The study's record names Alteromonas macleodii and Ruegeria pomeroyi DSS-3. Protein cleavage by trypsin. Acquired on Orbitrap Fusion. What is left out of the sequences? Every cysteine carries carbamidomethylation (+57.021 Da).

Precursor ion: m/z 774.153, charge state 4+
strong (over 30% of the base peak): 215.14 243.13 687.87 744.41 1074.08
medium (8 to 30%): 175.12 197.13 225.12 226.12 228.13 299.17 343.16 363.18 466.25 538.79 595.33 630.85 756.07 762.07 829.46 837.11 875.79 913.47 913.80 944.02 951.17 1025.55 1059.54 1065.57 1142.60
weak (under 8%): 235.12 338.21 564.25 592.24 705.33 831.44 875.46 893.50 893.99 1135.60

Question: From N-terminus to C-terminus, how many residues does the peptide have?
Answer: Length: 27 residues.

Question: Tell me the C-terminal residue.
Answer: Arginine (R)

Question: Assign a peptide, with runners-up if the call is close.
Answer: EIINDPQHPYTQGLINALPQQTRPGHR (confident, 99%)

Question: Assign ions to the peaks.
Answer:
  175.12 y1
  215.14 a2
  225.12 b2-H2O
  226.12 internal PQ
  228.13 internal IN
  235.12 internal HP
  243.13 b2
  299.17 internal QGL
  338.21 b3-H2O
  343.16 internal IND
  363.18 internal PQH
  466.25 y4
  538.79 y9++
  595.33 y10++
  630.85 y11++
  687.87 y12++
  744.41 y13++
  762.07 y20+++
  829.46 y15++
  837.11 y22+++
  875.46 y23+++
  875.79 y23+++ iso1
  893.50 y16++
  893.99 y16++ iso1
  913.47 y24+++
  913.80 y24+++ iso1
  944.02 y17++
  951.17 y25+++
  1025.55 y18++
  1059.54 y9-NH3
  1065.57 y19-NH3++
  1074.08 y19++
  1142.60 y20++